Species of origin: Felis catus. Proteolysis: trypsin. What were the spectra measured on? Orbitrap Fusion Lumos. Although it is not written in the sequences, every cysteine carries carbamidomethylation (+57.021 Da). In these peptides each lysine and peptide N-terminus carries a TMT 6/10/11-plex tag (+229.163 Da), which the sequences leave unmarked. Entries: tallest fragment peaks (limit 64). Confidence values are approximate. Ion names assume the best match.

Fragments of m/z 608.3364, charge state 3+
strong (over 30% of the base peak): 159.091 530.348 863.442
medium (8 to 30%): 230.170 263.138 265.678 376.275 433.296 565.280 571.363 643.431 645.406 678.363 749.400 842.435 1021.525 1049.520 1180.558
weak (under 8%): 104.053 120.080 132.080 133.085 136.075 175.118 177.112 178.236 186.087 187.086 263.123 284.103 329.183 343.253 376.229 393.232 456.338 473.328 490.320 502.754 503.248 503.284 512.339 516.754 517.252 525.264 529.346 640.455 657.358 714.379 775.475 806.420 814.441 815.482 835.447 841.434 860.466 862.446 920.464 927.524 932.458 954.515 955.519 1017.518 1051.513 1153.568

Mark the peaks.
104.053: immonium M, 136.075: immonium Y, 159.091: immonium W, 186.087: internal-AN, 230.170: cleaved tag, 265.678: y3^2+, 376.275: y1, 393.232: b1, 433.296: y2, 512.339: y3-H2O, 530.348: y3, 565.280: b3, 643.431: y4, 678.363: b4, 749.400: b5, 835.447: a6, 863.442: b6, 1021.525: a7, 1049.520: b7, 1180.558: b8

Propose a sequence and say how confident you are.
{"YGDLANWMIPGK": "very high"}